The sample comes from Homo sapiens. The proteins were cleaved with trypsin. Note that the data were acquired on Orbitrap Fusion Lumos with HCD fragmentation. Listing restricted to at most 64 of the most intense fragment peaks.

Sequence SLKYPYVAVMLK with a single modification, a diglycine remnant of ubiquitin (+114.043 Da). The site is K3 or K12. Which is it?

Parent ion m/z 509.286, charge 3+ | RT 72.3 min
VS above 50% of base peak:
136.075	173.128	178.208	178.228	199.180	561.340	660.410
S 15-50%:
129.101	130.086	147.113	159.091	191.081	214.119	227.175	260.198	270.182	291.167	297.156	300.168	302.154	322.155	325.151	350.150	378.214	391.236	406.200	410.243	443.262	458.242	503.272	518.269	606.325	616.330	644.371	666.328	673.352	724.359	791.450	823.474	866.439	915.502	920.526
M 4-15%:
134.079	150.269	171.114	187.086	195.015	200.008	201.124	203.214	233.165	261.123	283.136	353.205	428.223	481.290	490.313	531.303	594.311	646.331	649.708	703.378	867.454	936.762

Placement on K3 fits y2 at 260.198, y5 at 561.340 and y6 at 660.410; placement on K12 does not. The modification is placed on K3, which gives SLK(+114.04)YPYVAVMLK.

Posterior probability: 0.99
Fragment assignments: 129.101 y1-H2O; 130.086 y1-NH3; 136.075 imm(Y); 147.113 y1; 173.128 a2; 201.124 b2; 260.198 y2; 270.182 internal VAV; 302.154 internal AVM; 391.236 y3; 443.262 b3; 561.340 y5; 606.325 b4; 660.410 y6; 666.328 internal K(+114.04)YPY; 703.378 b5; 823.474 y7; 866.439 b6; 920.526 y8